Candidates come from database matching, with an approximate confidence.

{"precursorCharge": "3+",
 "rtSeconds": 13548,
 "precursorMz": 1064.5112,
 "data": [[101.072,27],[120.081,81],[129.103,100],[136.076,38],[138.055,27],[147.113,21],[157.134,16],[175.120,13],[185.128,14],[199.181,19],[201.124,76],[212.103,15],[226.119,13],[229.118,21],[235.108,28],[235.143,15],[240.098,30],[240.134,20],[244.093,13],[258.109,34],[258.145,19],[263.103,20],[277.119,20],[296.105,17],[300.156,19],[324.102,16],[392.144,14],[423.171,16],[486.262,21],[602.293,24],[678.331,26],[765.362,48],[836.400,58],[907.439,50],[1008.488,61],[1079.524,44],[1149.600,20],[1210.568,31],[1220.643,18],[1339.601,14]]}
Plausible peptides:
  DIKEKLC(cam)YVALDFEQEMATVASSSSLEK (confidence 0.60)
Neutral mass: 3190.512 Da
Labelled peaks:
129.103,y1-H2O
120.081,F immonium
201.124,a2
136.076,Y immonium
101.072,Q immonium
147.113,y1
229.118,b2
486.262,b4
1149.600,b9
258.145,y2-H2O
300.156,int. ALD
1220.643,b10
423.171,int. C(cam)YV
392.144,int. DFE

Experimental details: Taxonomy: Homo sapiens. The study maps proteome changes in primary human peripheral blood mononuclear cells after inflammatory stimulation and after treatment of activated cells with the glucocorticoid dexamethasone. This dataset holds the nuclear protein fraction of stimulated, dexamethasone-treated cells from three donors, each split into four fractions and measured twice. Digestion protease: trypsin. Peptides were fragmented with HCD.